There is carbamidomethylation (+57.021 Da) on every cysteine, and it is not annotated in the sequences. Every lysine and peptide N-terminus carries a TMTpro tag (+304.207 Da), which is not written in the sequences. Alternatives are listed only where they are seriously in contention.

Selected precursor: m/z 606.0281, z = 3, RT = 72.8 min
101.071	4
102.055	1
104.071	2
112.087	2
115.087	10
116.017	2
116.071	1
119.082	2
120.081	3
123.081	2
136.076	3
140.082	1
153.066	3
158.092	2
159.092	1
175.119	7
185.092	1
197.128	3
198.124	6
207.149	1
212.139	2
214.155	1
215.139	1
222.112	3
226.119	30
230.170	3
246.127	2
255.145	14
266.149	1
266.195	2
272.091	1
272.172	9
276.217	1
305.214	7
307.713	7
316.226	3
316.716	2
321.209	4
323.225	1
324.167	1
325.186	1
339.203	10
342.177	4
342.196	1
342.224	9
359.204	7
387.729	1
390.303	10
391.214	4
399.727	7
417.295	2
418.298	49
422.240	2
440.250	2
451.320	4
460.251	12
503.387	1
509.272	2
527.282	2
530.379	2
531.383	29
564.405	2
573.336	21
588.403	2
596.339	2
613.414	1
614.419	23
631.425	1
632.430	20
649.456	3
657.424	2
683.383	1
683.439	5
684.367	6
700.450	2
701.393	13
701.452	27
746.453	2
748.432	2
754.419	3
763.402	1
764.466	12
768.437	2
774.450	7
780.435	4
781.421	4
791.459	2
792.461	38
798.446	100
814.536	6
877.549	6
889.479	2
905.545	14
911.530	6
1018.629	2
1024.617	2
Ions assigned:
m/z 175.12: y(1)
m/z 272.17: y(2)
m/z 359.20: y(3)
m/z 460.25: y(4)
m/z 573.34: y(5)
m/z 701.39: y(6)
m/z 798.45: y(7)
m/z 399.73: y(7)++
m/z 911.53: y(8)
m/z 1024.62: y(9)
m/z 418.30: b(1)
m/z 531.38: b(2)
m/z 632.43: b(3)
m/z 792.46: b(4)
m/z 905.55: b(5)
m/z 1018.63: b(6)
m/z 158.09: y(1)-NH3
m/z 255.15: y(2)-NH3
m/z 342.18: y(3)-NH3
m/z 683.38: y(6)-H2O
m/z 684.37: y(6)-NH3
m/z 342.20: y(6)-H2O++
m/z 780.44: y(7)-H2O
m/z 781.42: y(7)-NH3
m/z 391.21: y(7)-NH3++
m/z 614.42: b(3)-H2O
m/z 774.45: b(4)-H2O
m/z 390.30: a(1)
m/z 503.39: a(2)
m/z 764.47: a(4)
m/z 877.55: a(5)
m/z 185.09: int(SP)
m/z 197.13: int(LT-H2O)
m/z 198.12: int(PQ-CO)
m/z 215.14: int(LT)
m/z 226.12: int(PQ)
m/z 339.20: int(LPQ)
m/z 440.25: int(PQLT)
m/z 527.28: int(PQLTS)
m/z 101.07: immonium Q
m/z 112.09: immonium R-NH3
m/z 305.21: cleaved tag
Best match: ILTCLLPQLTSPR
Posterior probability: 99%
PTMs: only the fixed ones
Theoretical neutral mass: 1815.0613 Da
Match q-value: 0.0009
Protein match: Cullin-associated NEDD8-dissociated protein 1 (CAND1, Q86VP6)
Taxon: Homo sapiens
Measured neutral mass: 1815.062 Da
Peptide ends: one end was not made by the enzyme
Residues whose order the peaks leave open: none

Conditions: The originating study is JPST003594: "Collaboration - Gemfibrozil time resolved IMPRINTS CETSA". The sample derives from Homo sapiens. The enzyme used for digestion was trypsin. The measurements used Q Exactive as the mass spectrometer and HCD for fragmentation.